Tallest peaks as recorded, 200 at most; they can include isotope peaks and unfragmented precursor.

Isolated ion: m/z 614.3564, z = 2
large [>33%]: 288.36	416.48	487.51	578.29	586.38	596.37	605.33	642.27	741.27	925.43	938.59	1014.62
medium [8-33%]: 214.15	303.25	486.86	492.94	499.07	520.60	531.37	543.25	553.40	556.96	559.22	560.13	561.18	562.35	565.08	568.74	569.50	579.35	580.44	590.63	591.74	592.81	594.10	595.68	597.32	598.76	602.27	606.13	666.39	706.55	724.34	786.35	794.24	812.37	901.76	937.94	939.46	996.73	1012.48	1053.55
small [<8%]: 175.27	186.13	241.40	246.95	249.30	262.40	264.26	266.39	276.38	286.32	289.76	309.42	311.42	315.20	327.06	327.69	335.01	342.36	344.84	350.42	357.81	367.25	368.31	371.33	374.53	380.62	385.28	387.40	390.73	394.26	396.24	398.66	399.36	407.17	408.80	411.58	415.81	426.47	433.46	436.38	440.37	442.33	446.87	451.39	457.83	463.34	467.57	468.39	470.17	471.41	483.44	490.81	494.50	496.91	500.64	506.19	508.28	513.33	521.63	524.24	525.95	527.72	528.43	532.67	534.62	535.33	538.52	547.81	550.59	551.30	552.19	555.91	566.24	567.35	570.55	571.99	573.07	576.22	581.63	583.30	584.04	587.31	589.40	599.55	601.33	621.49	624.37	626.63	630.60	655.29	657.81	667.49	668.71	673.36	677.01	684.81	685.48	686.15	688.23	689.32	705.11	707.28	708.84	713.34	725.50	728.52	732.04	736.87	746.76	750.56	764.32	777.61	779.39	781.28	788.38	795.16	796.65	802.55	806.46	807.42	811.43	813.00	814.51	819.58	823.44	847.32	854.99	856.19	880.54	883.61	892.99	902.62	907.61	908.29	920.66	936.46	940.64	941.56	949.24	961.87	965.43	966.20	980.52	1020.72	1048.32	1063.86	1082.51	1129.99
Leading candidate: NVLDTVVALQR (very high, 99%)
PTMs: none | Molecular formula: C53H94N16O17 | Mass error: -0.0 ppm | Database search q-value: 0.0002 | Neutral mass: 1226.698 Da
Ions assigned: 303.25 (y2); 416.48 (y3); 487.51 (y4); 586.38 (y5); 685.48 (y6); 786.35 (y7); 901.76 (y8); 1014.62 (y9); 214.15 (b2); 543.25 (b5); 642.27 (b6); 741.27 (b7); 812.37 (b8); 925.43 (b9); 1053.55 (b10); 624.37 (b6-H2O); 724.34 (b7-NH3); 186.13 (a2); 605.33 (prec-H2O++); 587.31 (y5 iso1); 725.50 (b7-NH3 iso1); 902.62 (y8 iso1)

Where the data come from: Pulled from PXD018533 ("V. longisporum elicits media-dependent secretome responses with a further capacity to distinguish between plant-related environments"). Species sampled: Verticillium longisporum. The study compares the secreted proteins (exoproteome) of the vascular plant pathogen Verticillium longisporum grown in different media, including non-plant media, pectin-rich simulated xylem medium and xylem sap extracted from Brassica napus. Pre-grown mycelium was shifted into each medium for four days, and supernatant proteins were analysed by gel-based label-free LC-MS/MS. Experimental condition: strain: Vl43; material: culture supernatant (exoproteome); medium: simulated xylem medium; time: 4 days in test medium after 4 days pre-culture. The protease used was trypsin. Fragmentation: CID; instrument: LTQ Orbitrap Velos. Fragment m/z values are accurate only to about 0.5.